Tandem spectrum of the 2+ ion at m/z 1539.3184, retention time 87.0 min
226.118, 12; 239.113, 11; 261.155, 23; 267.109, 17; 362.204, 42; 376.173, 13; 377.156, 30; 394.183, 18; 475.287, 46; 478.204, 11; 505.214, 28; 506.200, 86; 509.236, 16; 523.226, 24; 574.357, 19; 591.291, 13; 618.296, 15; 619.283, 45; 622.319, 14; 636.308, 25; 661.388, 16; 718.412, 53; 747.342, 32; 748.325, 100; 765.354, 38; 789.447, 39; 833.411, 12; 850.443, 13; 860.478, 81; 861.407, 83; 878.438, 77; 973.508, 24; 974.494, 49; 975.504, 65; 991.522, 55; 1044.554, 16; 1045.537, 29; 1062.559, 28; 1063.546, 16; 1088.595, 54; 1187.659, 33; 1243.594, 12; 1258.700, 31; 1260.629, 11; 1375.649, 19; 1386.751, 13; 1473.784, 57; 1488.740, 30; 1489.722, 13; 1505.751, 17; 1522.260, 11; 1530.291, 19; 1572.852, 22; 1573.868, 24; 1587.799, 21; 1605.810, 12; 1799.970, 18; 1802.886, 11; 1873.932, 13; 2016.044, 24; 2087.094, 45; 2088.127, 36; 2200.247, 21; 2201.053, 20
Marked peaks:
- y2+ +NK, 261.155
- y3+ +T, 362.204
- y4+ +L, 475.287
- y5+ +V, 574.357
- y6+ +S, 661.388
- y7+ +G, 718.412
- y8+ +A, 789.447
- y9+ +A, 860.478
- y10+ +D, 975.504
- y11+ +L, 1088.595
- y12+ +V, 1187.659
- y13+ +A, 1258.700
- y14+ +Q, 1386.751
- y15+ +S, 1473.784
- y16+ +V, 1572.852
- y18+ +NI, 1799.970
- y20+ +SE, 2016.044
- y21+ +A, 2087.094
- b3+ +QQH, 394.183
- b4+ +E, 523.226
- b5+ +I, 636.308
- b6+ +E, 765.354
- b7+ +L, 878.438
- b8+ +I, 991.522
- b9+ +A, 1062.559
- b13+, 1505.751
- b2-H2O+, 239.113
- b3-H2O+, 376.173
- b3-NH3+, 377.156
- b4-H2O+, 505.214
- b4-NH3+, 506.200
- b5-H2O+, 618.296
- b5-NH3+, 619.283
- b6-H2O+, 747.342
- b6-NH3+, 748.325
- b7-NH3+, 861.407
- b8-H2O+, 973.508
- b8-NH3+, 974.494
- b9-H2O+, 1044.554
- b9-NH3+, 1045.537
- b11-H2O+, 1260.629
- b12-NH3+, 1375.649
- b13-NH3+, 1488.740
- b14-NH3+, 1587.799
- b16-NH3+, 1802.886
- b17-NH3+, 1873.932
- a7+, 850.443
- precursor-H2O++, 1530.291
- HE internal, 267.109
- HEIE internal, 509.236
- y16+ isotope, 1573.868
Top candidate: QQHEIELIASENIVSQAVLDAAGSVLTNK
Confidence in the match: probable
Mods: none | Molecular formula: C132H221N37O47 | Mass error: +5.9 ppm | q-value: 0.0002 | Neutral mass: 3076.622 Da | Order not shown by the fragments: Q1-H3, S10-E11, N12-I13, N28-K29

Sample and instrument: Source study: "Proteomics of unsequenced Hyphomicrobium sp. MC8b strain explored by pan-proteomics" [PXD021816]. The sample originates from Hyphomicrobium sp. MC8b. Conditions of this sample: strain: MC8b; material: cells; medium: mineral minimal medium; time: exponential phase; genome: PRJEB40967. Proteolysis: trypsin. MS instrument: Q Exactive HF.